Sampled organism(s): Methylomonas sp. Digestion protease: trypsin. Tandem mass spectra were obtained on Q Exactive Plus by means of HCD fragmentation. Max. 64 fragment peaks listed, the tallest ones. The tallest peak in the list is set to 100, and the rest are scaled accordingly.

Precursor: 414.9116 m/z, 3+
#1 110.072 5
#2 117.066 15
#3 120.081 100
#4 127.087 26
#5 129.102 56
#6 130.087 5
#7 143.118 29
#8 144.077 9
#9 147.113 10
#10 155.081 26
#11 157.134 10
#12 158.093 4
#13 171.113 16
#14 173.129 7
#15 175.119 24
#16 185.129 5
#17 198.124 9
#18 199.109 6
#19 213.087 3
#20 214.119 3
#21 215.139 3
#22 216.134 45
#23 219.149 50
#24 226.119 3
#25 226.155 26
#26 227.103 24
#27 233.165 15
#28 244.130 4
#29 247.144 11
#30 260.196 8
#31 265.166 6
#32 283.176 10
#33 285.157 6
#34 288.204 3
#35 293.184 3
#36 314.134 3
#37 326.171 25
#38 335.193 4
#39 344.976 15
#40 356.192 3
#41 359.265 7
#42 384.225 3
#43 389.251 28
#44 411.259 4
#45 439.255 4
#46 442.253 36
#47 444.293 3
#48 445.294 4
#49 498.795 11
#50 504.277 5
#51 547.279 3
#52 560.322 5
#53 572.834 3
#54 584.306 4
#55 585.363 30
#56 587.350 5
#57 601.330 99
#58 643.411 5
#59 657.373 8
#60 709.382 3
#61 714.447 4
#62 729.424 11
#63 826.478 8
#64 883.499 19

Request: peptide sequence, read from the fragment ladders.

From precursor m/z 414.9116 and charge 3+, the neutral mass comes to 1241.713 Da.

y ladder from the C-terminus, baseline water + proton = 19.018:
y1 175.119: +156.101 = R
y2 288.204: +113.085 = L/I
y3 389.251: +101.047 = T
y4 504.277: +115.026 = D
y5 601.330: +97.053 = P
y6 729.424: +128.094 = K
y7 826.478: +97.054 = P
y8 883.499: +57.021 = G
From the last y ion up to MH+: 359.22 = an unread stretch

Sequence with mass gaps: [359.22]GPKPDTLR. Mass does not tell L from I, so L stands for either.

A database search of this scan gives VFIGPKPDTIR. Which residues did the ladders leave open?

359.22 Da is VFI, whose residues add up to 359.221.
The peptide's calculated mass is 1241.713 Da.

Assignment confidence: confident, 99%
Interpreted peaks: [(175.119, "y1"), (288.204, "y2"), (389.251, "y3"), (504.277, "y4"), (601.330, "y5"), (729.424, "y6"), (826.478, "y7"), (883.499, "y8"), (442.253, "y8(2+)"), (498.795, "y9(2+)"), (247.144, "b2"), (158.093, "y1-NH3"), (244.130, "y4-NH3(2+)"), (584.306, "y5-NH3"), (219.149, "a2"), (127.087, "internal-GP-CO"), (143.118, "internal-IG-CO"), (155.081, "internal-GP"), (171.113, "internal-IG"), (213.087, "internal-PD"), (215.139, "internal-TI"), (226.155, "internal-PK"), (283.176, "internal-GPK"), (314.134, "internal-PDT"), (120.081, "imm F")]